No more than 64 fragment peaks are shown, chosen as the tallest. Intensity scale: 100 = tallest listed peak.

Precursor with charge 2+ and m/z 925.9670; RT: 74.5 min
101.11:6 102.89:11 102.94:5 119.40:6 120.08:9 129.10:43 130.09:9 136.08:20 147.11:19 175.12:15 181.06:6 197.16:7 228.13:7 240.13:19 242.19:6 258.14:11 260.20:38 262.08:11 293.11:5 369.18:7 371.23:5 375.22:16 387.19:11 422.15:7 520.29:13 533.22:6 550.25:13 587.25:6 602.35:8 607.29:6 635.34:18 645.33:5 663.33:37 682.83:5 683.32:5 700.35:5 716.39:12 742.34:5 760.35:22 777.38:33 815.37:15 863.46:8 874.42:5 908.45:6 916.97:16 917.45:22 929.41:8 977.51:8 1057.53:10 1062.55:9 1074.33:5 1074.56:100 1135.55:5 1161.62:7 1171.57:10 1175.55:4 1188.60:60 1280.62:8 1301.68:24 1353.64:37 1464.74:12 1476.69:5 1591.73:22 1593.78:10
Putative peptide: KEEYINPNFNNLDLK
Chance of being right: 99%
Alternative assignments: n/a
Modifications: none
Theoretical neutral mass: 1849.9210 Da
Intensity explained: 78%
Measured neutral mass: 1849.919 Da
Stretches of unproven order: K1-E2, N11-L12
Peak assignments:
- y9, 1074.56
- y10, 1188.60
- y1-H2O, 129.10
- y2, 260.20
- b5, 663.33
- b6, 777.38
- y11, 1301.68
- b6-NH3, 760.35
- parent-NH3 2+, 917.45
- b13, 1591.73
- Imm-Y, 136.08
- b2-H2O, 240.13
- y1, 147.11
- a5, 635.34
- parent-H2O 2+, 916.97
- y3, 375.22
- b4, 550.25
- y12, 1464.74
- y6, 716.39
- b2, 258.14
- b3, 387.19
- y13, 1593.78
- y9-NH3, 1057.53
- y10-NH3, 1171.57
- y1-NH3, 130.09
- Imm-F, 120.08
- y5, 602.35
- y7, 863.46
- y8, 977.51
- b3-H2O, 369.18
- internal IN, 228.13
- internal EEY, 422.15
- b4-NH3, 533.22
- y2-H2O, 242.19
- internal PNFNN, 587.25
- a1, 101.11
- b9, 1135.55
- b5-H2O, 645.33
- b7, 874.42
- internal EY, 293.11
- b12, 1476.69

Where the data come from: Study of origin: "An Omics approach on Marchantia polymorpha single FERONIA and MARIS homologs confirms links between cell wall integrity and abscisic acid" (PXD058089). Biological source: Marchantia polymorpha. Proteins were subjected to digestion with trypsin. Instrument: Q Exactive Plus (fragmentation by HCD).